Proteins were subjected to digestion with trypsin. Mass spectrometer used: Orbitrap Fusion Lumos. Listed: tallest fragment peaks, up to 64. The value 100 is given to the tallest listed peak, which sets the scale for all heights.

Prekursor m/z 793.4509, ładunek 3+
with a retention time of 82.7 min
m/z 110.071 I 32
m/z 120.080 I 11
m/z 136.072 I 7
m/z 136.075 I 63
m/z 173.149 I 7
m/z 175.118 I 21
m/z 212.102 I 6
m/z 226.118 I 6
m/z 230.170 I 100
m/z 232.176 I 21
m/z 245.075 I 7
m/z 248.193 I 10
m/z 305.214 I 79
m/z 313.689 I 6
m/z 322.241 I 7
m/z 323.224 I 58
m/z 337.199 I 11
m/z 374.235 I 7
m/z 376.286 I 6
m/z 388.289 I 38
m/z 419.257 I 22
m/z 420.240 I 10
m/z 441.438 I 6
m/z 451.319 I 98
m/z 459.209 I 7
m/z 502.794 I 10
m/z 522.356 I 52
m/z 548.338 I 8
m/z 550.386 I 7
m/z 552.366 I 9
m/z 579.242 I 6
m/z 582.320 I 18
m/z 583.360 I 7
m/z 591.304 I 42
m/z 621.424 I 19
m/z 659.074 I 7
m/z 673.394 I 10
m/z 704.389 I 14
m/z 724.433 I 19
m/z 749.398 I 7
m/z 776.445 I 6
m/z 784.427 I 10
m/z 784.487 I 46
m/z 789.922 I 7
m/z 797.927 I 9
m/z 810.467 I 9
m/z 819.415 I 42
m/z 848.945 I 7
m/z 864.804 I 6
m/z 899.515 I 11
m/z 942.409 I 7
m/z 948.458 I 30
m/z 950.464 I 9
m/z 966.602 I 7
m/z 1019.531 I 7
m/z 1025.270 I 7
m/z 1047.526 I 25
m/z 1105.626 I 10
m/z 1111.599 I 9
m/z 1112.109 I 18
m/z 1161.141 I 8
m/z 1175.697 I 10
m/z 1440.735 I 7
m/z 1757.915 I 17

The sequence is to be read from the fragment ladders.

Precursor m/z 793.4509, charge 3+, neutral mass 2377.331 Da.

y series, C-terminal end first, starting from the mass of water plus a proton (19.018):
y1 451.319: +432.301 = K(+304.21)
y2 522.356: +71.037 = A
y3 621.424: +99.068 = V
y4 784.487: +163.063 = Y
y5 899.515: +115.028 = D
From the last y ion up to MH+: 1478.82 = unidentified residues

The b series goes from the N-terminus, and its starting value is a proton (1.007):
b1 419.257: +418.250 = N with the terminal +304.21
b3 591.304: +172.047 = a gap that fits D + G (order open)
b4 704.389: +113.085 = L/I
b5 819.415: +115.026 = D
b6 948.458: +129.043 = E
b7 1047.526: +99.068 = V
b? 1757.915: +710.389 = unidentified residues
From the last b ion up to MH+ less water: 602.41 = unidentified residues

Across the two ladders, b 1047.526 to the complement of y 899.515: 432.30 = K(+304.21)

Putting the steps together: (tmtpro)-N[172.047 Da]LDEVK(tmtpro)DYVAK(tmtpro). This is not a full sequence. L = Leu or Ile.

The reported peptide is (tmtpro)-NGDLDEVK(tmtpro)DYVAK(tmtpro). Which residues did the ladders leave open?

The gap of 172.047 is GD, calculated 172.048.
The whole peptide comes to 2377.331 Da, against 2377.331 measured.

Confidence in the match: very strong, 99%
Annotation: 136.075 -> immonium Y, 245.075 -> int(DE), 305.214 -> cleaved tag, 419.257 -> b(1), 451.319 -> y(1), 522.356 -> y(2), 548.338 -> int(K(tmtpro)D), 591.304 -> b(3), 621.424 -> y(3), 704.389 -> b(4), 776.445 -> int(DEVK(tmtpro)), 784.487 -> y(4), 797.927 -> b(9)^2, 810.467 -> int(VK(tmtpro)DY), 819.415 -> b(5), 899.515 -> y(5), 948.458 -> b(6), 1019.531 -> a(7), 1047.526 -> b(7), 1757.915 -> b(10)